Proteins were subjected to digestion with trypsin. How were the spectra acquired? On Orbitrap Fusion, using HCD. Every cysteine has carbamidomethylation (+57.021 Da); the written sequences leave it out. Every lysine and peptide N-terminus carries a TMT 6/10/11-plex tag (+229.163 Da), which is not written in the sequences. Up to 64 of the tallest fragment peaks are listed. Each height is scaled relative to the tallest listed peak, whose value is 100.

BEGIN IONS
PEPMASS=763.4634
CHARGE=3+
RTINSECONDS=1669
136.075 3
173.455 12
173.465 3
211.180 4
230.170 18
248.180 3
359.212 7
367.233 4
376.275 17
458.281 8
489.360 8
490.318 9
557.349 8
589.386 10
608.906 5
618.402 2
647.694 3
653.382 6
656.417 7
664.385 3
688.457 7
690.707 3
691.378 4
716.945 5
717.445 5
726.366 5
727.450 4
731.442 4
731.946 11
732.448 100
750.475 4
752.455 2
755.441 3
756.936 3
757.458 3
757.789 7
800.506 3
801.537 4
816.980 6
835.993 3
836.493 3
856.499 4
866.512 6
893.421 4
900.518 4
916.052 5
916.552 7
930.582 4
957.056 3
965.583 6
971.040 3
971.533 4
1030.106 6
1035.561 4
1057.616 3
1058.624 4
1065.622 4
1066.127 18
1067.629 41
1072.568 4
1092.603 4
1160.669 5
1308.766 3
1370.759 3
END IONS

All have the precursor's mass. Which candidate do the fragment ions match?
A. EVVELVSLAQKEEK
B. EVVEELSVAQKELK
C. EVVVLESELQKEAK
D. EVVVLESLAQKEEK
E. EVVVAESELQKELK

Answer: E (EVVVAESELQKELK). b and y ions matched to peaks: 8 for A, 12 for B, 10 for C, 10 for D and 19 for E.

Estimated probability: 0.99
Peaks accounted for: {"intact tag": 230.17, "b1": 359.21, "y1": 376.28, "b2": 458.28, "y2": 489.36, "b3": 557.35, "y6++": 608.91, "y3": 618.40, "b4": 656.42, "y8++": 716.95, "y8++ 13C": 717.45, "b5": 727.45, "parent-H2O+++": 757.46, "parent-NH3+++": 757.79, "y10++": 816.98, "b11++": 835.99, "b11++ 13C": 836.49, "b6": 856.50, "y11++": 866.51, "b12++": 900.52, "y12++": 916.05, "y12++ 13C": 916.55, "b13++": 957.06, "y13++": 965.58, "b8": 1072.57}